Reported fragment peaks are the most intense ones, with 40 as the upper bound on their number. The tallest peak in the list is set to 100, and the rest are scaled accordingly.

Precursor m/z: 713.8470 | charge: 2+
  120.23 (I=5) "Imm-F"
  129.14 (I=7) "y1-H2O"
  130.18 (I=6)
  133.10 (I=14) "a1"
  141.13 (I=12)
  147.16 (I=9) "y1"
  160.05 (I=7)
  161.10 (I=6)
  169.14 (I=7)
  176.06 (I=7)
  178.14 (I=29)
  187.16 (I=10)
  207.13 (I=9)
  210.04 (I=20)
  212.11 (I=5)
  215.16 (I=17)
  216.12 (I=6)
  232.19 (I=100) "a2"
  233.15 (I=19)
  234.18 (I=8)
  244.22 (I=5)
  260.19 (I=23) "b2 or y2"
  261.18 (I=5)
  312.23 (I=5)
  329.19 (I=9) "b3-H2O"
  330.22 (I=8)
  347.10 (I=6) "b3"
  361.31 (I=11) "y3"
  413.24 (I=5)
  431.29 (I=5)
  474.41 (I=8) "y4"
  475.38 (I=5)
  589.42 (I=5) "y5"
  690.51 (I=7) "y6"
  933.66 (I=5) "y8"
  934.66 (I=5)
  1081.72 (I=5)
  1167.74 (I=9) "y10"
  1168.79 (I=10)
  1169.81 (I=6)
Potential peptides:
* C(+57.02)VSFNETDLTIK (confidence 99%)
PTMs: carbamidomethylation on C1; Monoisotopic mass: 1425.6810 Da; Precursor error: -1.1 ppm; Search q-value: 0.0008; Observed mass: 1425.679 Da

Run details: Proteolytic enzyme: trypsin. Fragmentation | HCD. Low-resolution MS/MS; allow 0.5 m/z on fragment masses.